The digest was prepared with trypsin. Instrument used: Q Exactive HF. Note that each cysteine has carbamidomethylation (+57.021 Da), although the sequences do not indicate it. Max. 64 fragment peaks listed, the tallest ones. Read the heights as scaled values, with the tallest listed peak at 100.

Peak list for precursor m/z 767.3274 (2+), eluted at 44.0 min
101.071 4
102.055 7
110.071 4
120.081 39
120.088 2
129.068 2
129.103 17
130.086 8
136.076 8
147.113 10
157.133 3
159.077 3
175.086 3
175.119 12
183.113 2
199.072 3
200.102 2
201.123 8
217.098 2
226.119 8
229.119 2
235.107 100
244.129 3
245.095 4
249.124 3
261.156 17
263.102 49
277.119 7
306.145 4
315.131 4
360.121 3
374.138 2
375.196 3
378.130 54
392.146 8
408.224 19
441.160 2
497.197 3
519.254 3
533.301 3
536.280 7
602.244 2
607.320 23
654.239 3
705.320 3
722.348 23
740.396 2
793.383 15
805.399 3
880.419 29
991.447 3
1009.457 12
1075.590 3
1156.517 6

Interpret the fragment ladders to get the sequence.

A neutral mass of 1532.640 Da follows from the precursor at m/z 767.3274 with charge 2+.

Reading the y ions from the C-terminus, with water plus a proton (19.018) as the start:
y1 147.113: +128.095 = K
y2 261.156: +114.043 = N
y3 408.224: +147.068 = F
y4 536.280: +128.056 = Q
y5 607.320: +71.040 = A
y6 722.348: +115.028 = tentatively D
y7 793.383: +71.035 = A
y8 880.419: +87.036 = S
y9 1009.457: +129.038 = E
y10 1156.517: +147.060 = F
MH+ - last y ion: 377.13 = residues not identified by this step

Take a proton (1.007) as the start and read the b series from the N-terminus:
b2 263.102: +262.095 = maybe D + F, or M + M; order not shown
b3 378.130: +115.028 = D
b5 654.239: +276.109 = maybe E + F; order not shown

What the steps support is <gap 262.095>DFESA<gap 115.028>AQFNK; they leave the rest open.

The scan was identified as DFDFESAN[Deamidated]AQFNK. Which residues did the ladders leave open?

DF accounts for the 262.095 gap (calc. 262.095).
N[Deamidated] accounts for the 115.028 gap (calc. 115.027).
Calculated mass 1532.642 Da; observed 1532.640 Da.

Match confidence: 99%
Peak labels: 147.113 y1; 261.156 y2; 408.224 y3; 536.280 y4; 607.320 y5; 722.348 y6; 793.383 y7; 880.419 y8; 1009.457 y9; 1156.517 y10; 263.102 b2; 378.130 b3; 654.239 b5; 129.103 y1-H2O; 130.086 y1-NH3; 244.129 y2-NH3; 519.254 y4-NH3; 705.320 y6-NH3; 991.447 y9-H2O; 245.095 b2-H2O; 360.121 b3-H2O; 235.107 a2; 159.077 internal SA; 200.102 internal AQ; 249.124 internal FE-CO; 277.119 internal FE; 315.131 internal N[Deamidated]AQ; 392.146 internal DFE; 101.071 imm Q; 102.055 imm E; 120.081 imm F